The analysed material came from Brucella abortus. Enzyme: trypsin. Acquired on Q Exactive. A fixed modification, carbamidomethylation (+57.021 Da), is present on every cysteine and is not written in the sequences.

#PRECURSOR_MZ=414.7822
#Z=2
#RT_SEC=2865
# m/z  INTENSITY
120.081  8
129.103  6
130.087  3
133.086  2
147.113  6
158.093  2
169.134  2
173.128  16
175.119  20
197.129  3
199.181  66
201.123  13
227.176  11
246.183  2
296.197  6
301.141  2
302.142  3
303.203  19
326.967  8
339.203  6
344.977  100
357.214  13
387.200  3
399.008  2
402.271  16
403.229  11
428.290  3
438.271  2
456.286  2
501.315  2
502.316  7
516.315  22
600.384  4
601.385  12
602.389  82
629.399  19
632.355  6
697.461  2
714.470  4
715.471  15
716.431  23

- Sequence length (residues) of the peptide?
  Peptide length = 8 residues.

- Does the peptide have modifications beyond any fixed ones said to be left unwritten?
  No modification to report.

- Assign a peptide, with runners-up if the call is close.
  LISLVGVK
Posterior probability: 99%
Runners-up: none

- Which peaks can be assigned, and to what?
  y1 at 147.113, y2 at 246.183, y3 at 303.203, y4 at 402.271, y6 at 602.389, y7 at 715.471, b2 at 227.176, y1-H2O at 129.103, y1-NH3 at 130.087, y7-H2O at 697.461, b3-H2O at 296.197, a2 at 199.181, internal-IS-CO at 173.128, internal-IS at 201.123, internal-SLVG at 357.214

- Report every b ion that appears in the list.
  b2.